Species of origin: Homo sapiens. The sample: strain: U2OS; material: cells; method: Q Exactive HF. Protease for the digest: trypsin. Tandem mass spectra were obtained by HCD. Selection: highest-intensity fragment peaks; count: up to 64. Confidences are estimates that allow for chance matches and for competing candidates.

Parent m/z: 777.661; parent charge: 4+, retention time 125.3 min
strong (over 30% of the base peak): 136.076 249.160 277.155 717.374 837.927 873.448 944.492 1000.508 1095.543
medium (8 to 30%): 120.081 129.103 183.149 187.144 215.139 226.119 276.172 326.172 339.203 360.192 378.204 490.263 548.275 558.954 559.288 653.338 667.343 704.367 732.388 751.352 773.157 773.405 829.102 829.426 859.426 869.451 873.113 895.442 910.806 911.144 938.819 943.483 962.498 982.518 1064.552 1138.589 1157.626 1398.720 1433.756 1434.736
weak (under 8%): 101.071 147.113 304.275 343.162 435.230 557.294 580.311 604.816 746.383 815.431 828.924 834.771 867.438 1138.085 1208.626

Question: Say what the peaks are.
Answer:
101.07  Q immonium
120.08  F immonium
129.10  y1-H2O
136.08  Y immonium
147.11  y1
187.14  LT-CO internal
215.14  LT internal
226.12  PQ internal
249.16  a2
276.17  FK internal
277.16  b2
326.17  PLD internal
339.20  PQL internal
343.16  DQV internal
360.19  b3-H2O
378.20  b3
435.23  y7(2+)
490.26  y4
548.28  y9(2+)
558.95  y15(3+)
559.29  y15(3+) iso1
580.31  PGSPQL internal
604.82  y10(2+)
667.34  y18(3+)
732.39  y6
773.16  precursor-H2O(4+)
773.41  precursor-NH3(4+)
815.43  b7-H2O
829.43  b15-NH3(2+)
834.77  y22(3+)
869.45  y7
873.11  y23(3+)
873.45  b23(3+)
895.44  y16(2+)
910.81  y24(3+)
911.14  y24(3+) iso1
944.49  y25(3+)
962.50  b8-H2O
1000.51  y18(2+)
1064.55  y19(2+)
1095.54  y9
1138.09  y20(2+)
1138.59  y20(2+) iso1
1208.63  y10
1433.76  b12

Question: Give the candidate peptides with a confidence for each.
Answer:
1. YLTLDQVFKPLDPGSPQLPEHLESQQK [0.99]

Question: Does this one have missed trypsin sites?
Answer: No, none.

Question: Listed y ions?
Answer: y1, y4, y6, y7, y9, y10, y15, y16, y18, y19, y20, y22, y23, y24 and y25.